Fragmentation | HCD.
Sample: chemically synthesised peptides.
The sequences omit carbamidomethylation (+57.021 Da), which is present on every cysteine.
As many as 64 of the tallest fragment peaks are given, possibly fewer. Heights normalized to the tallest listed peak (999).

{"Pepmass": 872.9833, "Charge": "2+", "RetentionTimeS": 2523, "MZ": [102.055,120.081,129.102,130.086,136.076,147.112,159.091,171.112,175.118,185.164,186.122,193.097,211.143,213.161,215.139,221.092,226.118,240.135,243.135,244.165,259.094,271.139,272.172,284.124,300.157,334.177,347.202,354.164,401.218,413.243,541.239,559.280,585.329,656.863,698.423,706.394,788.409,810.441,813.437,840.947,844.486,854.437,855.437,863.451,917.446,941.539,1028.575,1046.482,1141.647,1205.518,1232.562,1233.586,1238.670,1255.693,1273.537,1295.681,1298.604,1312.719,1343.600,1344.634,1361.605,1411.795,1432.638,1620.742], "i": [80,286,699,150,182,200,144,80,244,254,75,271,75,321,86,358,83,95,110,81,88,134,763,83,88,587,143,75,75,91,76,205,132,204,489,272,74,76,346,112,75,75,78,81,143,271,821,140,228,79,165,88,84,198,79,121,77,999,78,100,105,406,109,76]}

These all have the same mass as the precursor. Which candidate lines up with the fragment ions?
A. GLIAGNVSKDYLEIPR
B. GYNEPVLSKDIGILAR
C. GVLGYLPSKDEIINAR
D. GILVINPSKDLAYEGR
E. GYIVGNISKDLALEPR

Candidate E. Ion types: b and y; matched: 4 for A, 3 for B, 3 for C, 3 for D and 17 for E.

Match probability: 99%
Ions assigned:
175.12  y1
272.17  y2
401.22  y3
585.33  y5
698.42  y6
813.44  y7
941.54  y8
1028.58  y9
1141.65  y10
1255.69  y11
1312.72  y12
656.86  y12^2
1411.80  y13
706.39  y13^2
844.49  y15^2
221.09  b2
334.18  b3
1238.67  y11-17
1295.68  y12-17
193.10  a2
185.16  int. IV-28
213.16  int. IV
215.14  int. LE-28
243.14  int. LE
271.14  int. VGN
300.16  int. DLA
102.06  immonium E
136.08  immonium Y